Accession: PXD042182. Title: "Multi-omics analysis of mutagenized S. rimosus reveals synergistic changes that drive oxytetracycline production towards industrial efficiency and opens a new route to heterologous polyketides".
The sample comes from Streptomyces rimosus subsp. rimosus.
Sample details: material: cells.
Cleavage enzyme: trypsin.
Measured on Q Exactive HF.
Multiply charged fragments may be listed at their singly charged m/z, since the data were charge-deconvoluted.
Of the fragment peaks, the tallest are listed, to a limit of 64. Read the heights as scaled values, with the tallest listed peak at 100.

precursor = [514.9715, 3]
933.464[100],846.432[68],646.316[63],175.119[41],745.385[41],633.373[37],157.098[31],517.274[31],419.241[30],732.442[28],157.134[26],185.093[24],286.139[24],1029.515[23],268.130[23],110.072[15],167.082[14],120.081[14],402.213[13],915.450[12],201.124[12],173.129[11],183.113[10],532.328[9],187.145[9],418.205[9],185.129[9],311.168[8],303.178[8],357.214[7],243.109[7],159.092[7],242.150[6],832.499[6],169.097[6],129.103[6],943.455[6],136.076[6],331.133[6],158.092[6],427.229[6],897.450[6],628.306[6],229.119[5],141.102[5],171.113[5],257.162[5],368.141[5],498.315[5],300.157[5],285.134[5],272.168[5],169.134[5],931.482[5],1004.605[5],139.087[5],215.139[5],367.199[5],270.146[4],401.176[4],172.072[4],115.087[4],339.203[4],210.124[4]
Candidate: AIGNAIATVVTLPFR (confidence 99%)
Modifications: none
Molecular formula: C71H119N19O19
Monoisotopic mass: 1541.8930 Da
Mass error: -0.2 ppm
Intensity explained: 26%
Cleavages seen: 8 of 14
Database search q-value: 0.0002
From protein: Uncharacterized protein (SRIMR7_36695, A0ABY3ZC28)
Taxon: Streptomyces rimosus
Measured neutral mass: 1541.893 Da
Labelled peaks:
immonium F: 120.081
a2: 157.134
y1-17: 158.092
y1: 175.119
b2: 185.129
y3^2: 210.124
b3: 242.150
internal-GNA: 243.109
internal-AIAT: 357.214
y3-17: 402.213
y3: 419.241
b5: 427.229
y4: 532.328
y5: 633.373
y6: 732.442